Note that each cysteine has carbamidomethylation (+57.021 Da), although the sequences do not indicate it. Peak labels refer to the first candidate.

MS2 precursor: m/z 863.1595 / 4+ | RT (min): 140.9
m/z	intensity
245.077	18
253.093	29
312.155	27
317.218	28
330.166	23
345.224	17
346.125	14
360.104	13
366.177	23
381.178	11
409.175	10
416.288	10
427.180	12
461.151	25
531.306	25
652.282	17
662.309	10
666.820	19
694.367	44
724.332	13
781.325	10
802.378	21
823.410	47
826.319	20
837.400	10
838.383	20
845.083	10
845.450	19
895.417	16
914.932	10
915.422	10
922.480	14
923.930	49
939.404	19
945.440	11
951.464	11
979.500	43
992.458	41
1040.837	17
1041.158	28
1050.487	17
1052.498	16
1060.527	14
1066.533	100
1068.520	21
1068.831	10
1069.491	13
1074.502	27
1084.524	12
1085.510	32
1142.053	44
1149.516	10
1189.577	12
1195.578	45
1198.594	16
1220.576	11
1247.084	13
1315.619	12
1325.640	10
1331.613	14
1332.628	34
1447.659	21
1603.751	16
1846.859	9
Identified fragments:
| m/z | ion |
|---|---|
| 1066.533 | y9 |
| 923.930 | b16++ |
| 823.410 | y6 |
| 1195.578 | y10 |
| 694.367 | y5 |
| 1142.053 | y20++ |
| 979.500 | y8 |
| 992.458 | y17++ |
| 1332.628 | y11 |
| 1085.510 | y19++ |
| 253.093 | int DH |
| 1074.502 | y28+++ |
| 312.155 | b3-H2O |
| 531.306 | y4 |
| 461.151 | int TDED |
| 366.177 | int IDH |
| 330.166 | b3 |
| 1447.659 | y12 |
| 802.378 | b14++ |
| 666.820 | y11++ |
| 245.077 | int DE |
| 345.224 | y3 |
| 1050.487 | b19-H2O++ |
| 1603.751 | b14 |
| 895.417 | y15++ |
| 1198.594 | y21++ |
| 346.125 | int TDE |
| 922.480 | y7 |
| 724.332 | y12++ |
| 360.104 | int DED |
| 1315.619 | y11-NH3 |
| 1189.577 | y21-H2O++ |
| 427.180 | b4-H2O |
| 1149.516 | b10-H2O |
| 914.932 | b16-H2O++ |
| 915.422 | y16-NH3++ |
| 845.083 | y22+++ |
| 1846.859 | b16 |
Best candidate: EVTDEDIDHIISVHGWGVDHESGVEYWIGR
Confidence: very high
Modified residues: none; Chemical formula: C153H221N41O51; Theoretical neutral mass: 3448.5960 Da; Mass error: +3.7 ppm; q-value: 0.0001; Source protein: Cathepsin Z-1 (cpz-1, G5EGP8); Position in protein: 235-264; Protein's organism: Caenorhabditis elegans; Residues whose order the peaks leave open: E1-V2, D4-D8, S12-V13, G17-V18, I28-R30

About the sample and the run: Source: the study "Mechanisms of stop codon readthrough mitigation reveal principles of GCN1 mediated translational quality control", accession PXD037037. The study's record names Caenorhabditis elegans and Homo sapiens. The peptides result from digestion with trypsin. The fragmentation method was HCD, and the measurements were made on Q Exactive HF.